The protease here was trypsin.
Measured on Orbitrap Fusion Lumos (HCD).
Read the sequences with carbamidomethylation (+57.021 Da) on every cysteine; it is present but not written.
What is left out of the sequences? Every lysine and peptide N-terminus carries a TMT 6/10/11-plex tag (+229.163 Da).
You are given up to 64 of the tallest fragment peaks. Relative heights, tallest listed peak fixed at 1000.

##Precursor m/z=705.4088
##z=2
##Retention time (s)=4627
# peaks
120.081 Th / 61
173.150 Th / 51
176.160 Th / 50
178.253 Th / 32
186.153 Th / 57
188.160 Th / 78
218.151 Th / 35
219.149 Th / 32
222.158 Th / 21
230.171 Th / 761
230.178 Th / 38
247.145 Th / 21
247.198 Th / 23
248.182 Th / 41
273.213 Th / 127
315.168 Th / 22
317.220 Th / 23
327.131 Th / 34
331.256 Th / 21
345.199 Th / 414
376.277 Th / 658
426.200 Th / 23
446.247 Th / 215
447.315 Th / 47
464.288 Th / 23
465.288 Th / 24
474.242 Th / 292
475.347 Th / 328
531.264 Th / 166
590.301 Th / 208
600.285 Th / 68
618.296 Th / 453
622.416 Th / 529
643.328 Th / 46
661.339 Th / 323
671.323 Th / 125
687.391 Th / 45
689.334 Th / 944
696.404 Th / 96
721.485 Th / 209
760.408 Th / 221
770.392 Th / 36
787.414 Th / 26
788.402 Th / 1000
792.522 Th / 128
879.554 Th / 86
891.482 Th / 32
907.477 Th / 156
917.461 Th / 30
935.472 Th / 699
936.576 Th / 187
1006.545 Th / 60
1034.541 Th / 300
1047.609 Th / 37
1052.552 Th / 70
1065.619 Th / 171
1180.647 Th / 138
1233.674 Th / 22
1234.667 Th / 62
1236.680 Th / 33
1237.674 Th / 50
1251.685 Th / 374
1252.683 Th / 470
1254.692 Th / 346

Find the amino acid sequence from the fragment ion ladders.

With a charge of 2+, the precursor at m/z 705.4088 amounts to 1408.803 Da as a neutral molecule.

y ladder (C-terminus first), start = water + proton (19.018):
y1 376.277: +357.259 = K(+229.16)
y2 475.347: +99.070 = V
y3 622.416: +147.069 = F
y4 721.485: +99.069 = V
y5 792.522: +71.037 = A
y6 879.554: +87.032 = S
y7 936.576: +57.022 = G
y8 1065.619: +129.043 = E
The whole peptide (MH+) lies 344.19 above the last y ion, matching D with the terminal +229.16

For the b series, read from the N-terminus and start from a proton (1.007):
b1 345.199: +344.192 = D with the terminal +229.16
b2 474.242: +129.043 = E
b3 531.264: +57.022 = G
b4 618.296: +87.032 = S
b5 689.334: +71.038 = A
b6 788.402: +99.068 = V
b7 935.472: +147.070 = F
b8 1034.541: +99.069 = V
MH+ less water exceeds the last b ion by 357.26, corresponding to K(+229.16)

The sequence assigned to this spectrum is DEGSAVFVK, and its computed mass is 1408.797 Da.

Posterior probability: 99%
Peak annotations:
120.081 → imm F
219.149 → VF-CO internal
230.171 → whole tag
247.145 → VF internal
315.168 → GSAV internal
345.199 → b1
376.277 → y1
446.247 → a2
474.242 → b2
475.347 → y2
531.264 → b3
590.301 → a4
600.285 → b4-H2O
618.296 → b4
622.416 → y3
661.339 → a5
671.323 → b5-H2O
689.334 → b5
696.404 → precursor-H2O^2+
721.485 → y4
760.408 → a6
770.392 → b6-H2O
788.402 → b6
792.522 → y5
879.554 → y6
907.477 → a7
917.461 → b7-H2O
935.472 → b7
936.576 → y7
1006.545 → a8
1034.541 → b8
1047.609 → y8-H2O
1065.619 → y8